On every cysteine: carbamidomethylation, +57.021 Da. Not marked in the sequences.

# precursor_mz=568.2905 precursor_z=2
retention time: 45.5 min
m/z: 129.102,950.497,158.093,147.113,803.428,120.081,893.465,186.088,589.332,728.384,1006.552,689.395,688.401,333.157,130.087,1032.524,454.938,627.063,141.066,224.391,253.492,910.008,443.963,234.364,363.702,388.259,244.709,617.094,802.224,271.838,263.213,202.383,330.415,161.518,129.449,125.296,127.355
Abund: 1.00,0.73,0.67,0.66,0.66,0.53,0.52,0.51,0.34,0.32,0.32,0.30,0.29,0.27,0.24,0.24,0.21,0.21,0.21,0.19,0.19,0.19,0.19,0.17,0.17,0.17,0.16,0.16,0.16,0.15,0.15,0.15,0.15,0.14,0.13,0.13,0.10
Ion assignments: y(1) 147.11; y(3) 388.26; y(5) 589.33; y(6) 688.40; y(7) 803.43; y(8) 950.50; b(2) 186.09; b(3) 333.16; y(1)-H2O 129.10; y(1)-NH3 130.09; a(2) 158.09; imm(F) 120.08
Likeliest peptide: NAFDVSNIQK, probability 99%
Mods: none
Monoisotopic mass: 1134.5669 Da
Intensity explained: 55%
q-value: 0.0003
Protein: Uncharacterized protein (PBANKA_1454600, A0A509AR89)
Position in protein: 843-852
Species: Plasmodium berghei
Residues the ladder does not order: N1-A2, S6-N7, I8-Q9

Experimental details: This one is from Plasmodium berghei ANKA. Conditions of this sample: strain: ANKA. Digestion of the proteins employed trypsin. Acquired on Orbitrap Fusion Lumos.